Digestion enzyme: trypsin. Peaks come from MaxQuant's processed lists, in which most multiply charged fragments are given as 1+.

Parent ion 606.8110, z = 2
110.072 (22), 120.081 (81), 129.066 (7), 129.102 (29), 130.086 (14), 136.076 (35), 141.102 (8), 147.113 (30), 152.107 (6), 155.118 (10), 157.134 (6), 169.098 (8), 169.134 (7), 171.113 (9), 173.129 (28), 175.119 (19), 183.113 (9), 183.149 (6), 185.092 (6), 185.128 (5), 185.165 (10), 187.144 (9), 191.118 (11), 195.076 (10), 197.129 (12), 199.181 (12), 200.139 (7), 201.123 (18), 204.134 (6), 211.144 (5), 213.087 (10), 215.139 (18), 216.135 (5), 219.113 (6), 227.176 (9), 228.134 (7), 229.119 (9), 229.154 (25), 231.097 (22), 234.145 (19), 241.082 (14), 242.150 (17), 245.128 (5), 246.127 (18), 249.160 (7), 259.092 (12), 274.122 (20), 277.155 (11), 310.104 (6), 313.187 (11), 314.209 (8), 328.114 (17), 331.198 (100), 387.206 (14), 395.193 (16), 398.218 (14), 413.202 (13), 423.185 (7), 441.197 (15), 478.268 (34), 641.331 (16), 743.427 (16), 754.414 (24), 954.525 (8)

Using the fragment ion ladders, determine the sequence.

Charge 2+ and m/z 606.8110 put the neutral mass of the precursor at 1211.607 Da.

y series from the C-terminal end, starting value H2O + H+ (19.018):
y1 147.113: +128.095 = K
y2 234.145: +87.032 = S
y3 331.198: +97.053 = P
y4 478.268: +147.070 = F
y5 641.331: +163.063 = Y
y6 754.414: +113.083 = L/I
y8 954.525: +200.111 = a gap that could be L/I + S, or T + V
Last y ion to MH+: 258.09 = a gap consistent with E + E

Together the steps give <258.09><200.111>LYFPSK, with each open stretch written as its mass. Any L could be I.

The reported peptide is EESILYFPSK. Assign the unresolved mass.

- EE: calculated 258.085, observed 258.09
- SI: calculated 200.116, observed 200.111
Calculated mass 1211.607 Da; observed 1211.607 Da.

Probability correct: 0.99
Assigned peaks:
F immonium: 120.08
y1-H2O: 129.10
y1-NH3: 130.09
Y immonium: 136.08
y1: 147.11
int SI-CO: 173.13
int SI-H2O: 183.11
int PS: 185.09
int IL-CO: 199.18
int SI: 201.12
y2-H2O: 216.14
int IL: 227.18
a2: 231.10
y2: 234.15
b2-H2O: 241.08
int FP: 245.13
int LY-CO: 249.16
b2: 259.09
int LY: 277.16
y3-H2O: 313.19
int SIL: 314.21
b3-H2O: 328.11
y3: 331.20
b4-H2O: 441.20
y4: 478.27
y5: 641.33
y6: 754.41
y8: 954.53